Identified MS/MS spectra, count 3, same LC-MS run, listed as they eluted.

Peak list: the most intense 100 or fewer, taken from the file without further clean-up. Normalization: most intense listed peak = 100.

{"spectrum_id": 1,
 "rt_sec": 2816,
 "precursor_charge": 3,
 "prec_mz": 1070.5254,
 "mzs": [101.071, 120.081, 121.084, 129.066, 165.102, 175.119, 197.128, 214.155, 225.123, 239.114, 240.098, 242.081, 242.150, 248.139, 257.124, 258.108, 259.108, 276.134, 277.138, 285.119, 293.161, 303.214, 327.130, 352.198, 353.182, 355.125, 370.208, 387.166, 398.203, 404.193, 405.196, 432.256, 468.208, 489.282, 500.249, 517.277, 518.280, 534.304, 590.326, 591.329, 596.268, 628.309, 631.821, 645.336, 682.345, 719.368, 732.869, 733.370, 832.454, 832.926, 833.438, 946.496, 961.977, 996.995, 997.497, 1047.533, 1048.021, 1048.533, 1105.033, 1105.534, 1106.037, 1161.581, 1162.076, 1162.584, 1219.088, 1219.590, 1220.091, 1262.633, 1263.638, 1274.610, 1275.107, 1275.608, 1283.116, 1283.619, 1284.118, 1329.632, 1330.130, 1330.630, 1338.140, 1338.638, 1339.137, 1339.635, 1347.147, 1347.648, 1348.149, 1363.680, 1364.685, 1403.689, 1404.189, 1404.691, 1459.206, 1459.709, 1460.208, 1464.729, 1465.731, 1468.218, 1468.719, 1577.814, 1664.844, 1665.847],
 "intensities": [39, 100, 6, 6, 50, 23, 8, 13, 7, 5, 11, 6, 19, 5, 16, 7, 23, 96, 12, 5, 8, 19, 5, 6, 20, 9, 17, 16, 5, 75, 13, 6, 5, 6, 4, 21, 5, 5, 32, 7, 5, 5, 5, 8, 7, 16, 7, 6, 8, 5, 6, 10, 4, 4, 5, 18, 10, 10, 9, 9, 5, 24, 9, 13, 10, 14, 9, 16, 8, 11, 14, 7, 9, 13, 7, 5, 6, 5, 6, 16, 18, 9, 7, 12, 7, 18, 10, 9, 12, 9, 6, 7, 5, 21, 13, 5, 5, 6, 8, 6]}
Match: FQQLQQDLDTAQESLTTTNTNLEGTEKR, probability 0.99
Formula: C133H217N39O53; Mass error: +1.9 ppm; Observed mass: 3208.554 Da
Annotation: 101.07: Imm-Q, 120.08: Imm-F, 121.08: Imm-F iso1, 175.12: y1, 214.16: internal QL-CO, 240.10: internal QE-H2O, 242.15: internal QL, 248.14: a2, 257.12: internal QQ, 258.11: internal QE, 259.11: b2-NH3, 276.13: b2, 277.14: b2 iso1, 303.21: y2, 370.21: internal QQL, 387.17: b3-NH3, 404.19: b3, 405.20: b3 iso1, 432.26: y3, 489.28: a4, 500.25: b4-NH3, 517.28: b4, 518.28: b4 iso1, 590.33: y5, 591.33: y5 iso1, 628.31: b5-NH3, 631.82: y11^2, 645.34: b5, 682.35: y12^2, 719.37: y6, 732.87: y13^2, 733.37: y13^2 iso1, 832.45: y7, 832.93: y15^2, 946.50: y8, 997.00: y18^2, 997.50: y18^2 iso1, 1105.03: y20^2, 1105.53: y20^2 iso1, 1106.04: y20^2 iso2, 1161.58: y10, 1162.58: y10 iso1, 1219.09: y22^2, 1219.59: y22^2 iso1, 1220.09: y22^2 iso2, 1262.63: y11, 1263.64: y11 iso1, 1274.61: y23-NH3^2, 1275.11: y23-NH3^2 iso1, 1275.61: y23-NH3^2 iso2, 1283.12: y23^2, 1283.62: y23^2 iso1, 1284.12: y23^2 iso2, 1338.14: y24-H2O^2, 1338.64: y24-NH3^2, 1339.14: y24-NH3^2 iso1, 1339.64: y24-NH3^2 iso2, 1347.15: y24^2, 1347.65: y24^2 iso1, 1348.15: y24^2 iso2, 1363.68: y12, 1364.69: y12 iso1, 1403.69: y25^2, 1404.19: y25^2 iso1, 1404.69: y25^2 iso2, 1459.21: y26-NH3^2, 1459.71: y26-NH3^2 iso1, 1460.21: y26-NH3^2 iso2, 1464.73: y13, 1465.73: y13 iso1, 1577.81: y14, 1664.84: y15, 1665.85: y15 iso1

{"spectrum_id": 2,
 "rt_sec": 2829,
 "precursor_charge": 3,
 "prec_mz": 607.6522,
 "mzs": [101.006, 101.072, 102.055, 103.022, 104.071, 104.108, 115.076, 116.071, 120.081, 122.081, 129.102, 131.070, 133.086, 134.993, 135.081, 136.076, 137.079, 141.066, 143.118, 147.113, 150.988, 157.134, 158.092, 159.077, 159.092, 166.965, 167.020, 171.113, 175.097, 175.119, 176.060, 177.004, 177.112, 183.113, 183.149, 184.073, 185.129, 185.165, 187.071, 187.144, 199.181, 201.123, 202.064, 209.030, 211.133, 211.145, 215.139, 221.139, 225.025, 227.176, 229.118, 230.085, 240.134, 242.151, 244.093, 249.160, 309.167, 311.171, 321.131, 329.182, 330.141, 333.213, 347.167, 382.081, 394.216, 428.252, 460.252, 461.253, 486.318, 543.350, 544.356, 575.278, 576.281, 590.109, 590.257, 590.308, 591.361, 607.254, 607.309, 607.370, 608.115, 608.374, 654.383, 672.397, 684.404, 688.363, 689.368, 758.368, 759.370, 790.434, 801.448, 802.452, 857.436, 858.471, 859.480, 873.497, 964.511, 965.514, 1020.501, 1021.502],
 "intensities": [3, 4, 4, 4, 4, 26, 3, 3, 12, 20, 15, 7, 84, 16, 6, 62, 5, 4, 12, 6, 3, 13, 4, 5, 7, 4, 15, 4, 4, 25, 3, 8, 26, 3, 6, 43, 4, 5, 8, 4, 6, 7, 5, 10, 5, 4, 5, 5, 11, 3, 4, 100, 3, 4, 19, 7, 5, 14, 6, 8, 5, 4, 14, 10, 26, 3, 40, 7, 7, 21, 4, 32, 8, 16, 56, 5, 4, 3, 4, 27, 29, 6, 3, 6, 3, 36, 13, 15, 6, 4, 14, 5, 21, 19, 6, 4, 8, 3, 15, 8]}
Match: KALDNTDVYILDLGDR, probability 0.99
Formula: C79H129N21O28; Mass error: +1.7 ppm; Observed mass: 1819.935 Da
Annotation: 136.08: Imm-Y, 137.08: Imm-Y iso1, 158.09: y1-NH3, 175.12: y1, 183.11: b2-NH3, 330.14: y3-NH3, 347.17: y3, 428.25: b4, 460.25: y4, 461.25: y4 iso1, 575.28: y5, 576.28: y5 iso1, 688.36: y6, 689.37: y6 iso1, 758.37: b7, 759.37: b7 iso1, 801.45: y7, 802.45: y7 iso1, 857.44: b8, 964.51: y8, 965.51: y8 iso1, 1020.50: b9, 1021.50: b9 iso1

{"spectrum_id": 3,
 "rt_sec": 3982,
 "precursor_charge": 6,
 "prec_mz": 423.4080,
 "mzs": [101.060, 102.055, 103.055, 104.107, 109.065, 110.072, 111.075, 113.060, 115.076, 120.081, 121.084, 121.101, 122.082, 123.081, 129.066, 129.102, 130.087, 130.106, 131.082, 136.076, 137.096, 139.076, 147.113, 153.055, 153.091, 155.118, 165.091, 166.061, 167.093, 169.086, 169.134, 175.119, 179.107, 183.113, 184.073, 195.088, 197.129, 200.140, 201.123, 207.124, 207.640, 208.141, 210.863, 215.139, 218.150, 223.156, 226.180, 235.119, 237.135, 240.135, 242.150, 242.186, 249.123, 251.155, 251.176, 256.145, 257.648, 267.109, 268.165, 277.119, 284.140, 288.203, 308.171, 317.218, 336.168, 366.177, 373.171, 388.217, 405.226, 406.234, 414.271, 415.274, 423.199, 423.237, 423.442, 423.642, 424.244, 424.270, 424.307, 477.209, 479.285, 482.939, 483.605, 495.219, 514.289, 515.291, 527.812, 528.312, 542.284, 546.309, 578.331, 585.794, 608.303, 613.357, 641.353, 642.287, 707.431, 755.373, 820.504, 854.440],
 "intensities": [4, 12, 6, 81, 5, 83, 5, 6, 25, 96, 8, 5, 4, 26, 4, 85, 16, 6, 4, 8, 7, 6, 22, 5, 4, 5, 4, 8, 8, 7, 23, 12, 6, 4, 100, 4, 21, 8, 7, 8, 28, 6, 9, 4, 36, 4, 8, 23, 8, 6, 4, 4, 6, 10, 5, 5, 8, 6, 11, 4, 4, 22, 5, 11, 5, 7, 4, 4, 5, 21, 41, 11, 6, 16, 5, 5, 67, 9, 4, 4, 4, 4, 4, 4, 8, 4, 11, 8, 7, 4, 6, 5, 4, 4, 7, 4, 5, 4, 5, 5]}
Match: LKESAFEVHEIVVPHIGHVPVAK, probability 0.90
Formula: C118H187N31O31; Mass error: +1.3 ppm; Observed mass: 2534.404 Da
Annotation: 102.06: Imm-E, 110.07: Imm-H, 111.08: Imm-H iso1, 120.08: Imm-F, 121.08: Imm-F iso1, 129.10: y1-H2O, 130.09: y1-NH3, 130.11: y1-H2O iso1, 147.11: y1, 200.14: y2-H2O, 201.12: y2-NH3, 207.64: y4^2, 208.14: y4^2 iso1, 218.15: y2, 242.19: b2, 256.15: b5-H2O^2, 268.17: internal PVA, 308.17: internal HIG, 317.22: y3, 366.18: internal EVH, 405.23: internal PHIG, 414.27: y4, 415.27: y4 iso1, 479.29: y9^2, 495.22: internal EVHE, 527.81: y10^2, 528.31: y10^2 iso1, 542.28: internal PHIGH, 585.79: b10^2, 641.35: internal PHIGHV, 820.50: y8

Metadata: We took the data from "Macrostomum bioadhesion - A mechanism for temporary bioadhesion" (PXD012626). Source species: Macrostomum lignano. Protein cleavage by trypsin. Instrument: Q Exactive (fragmentation by HCD).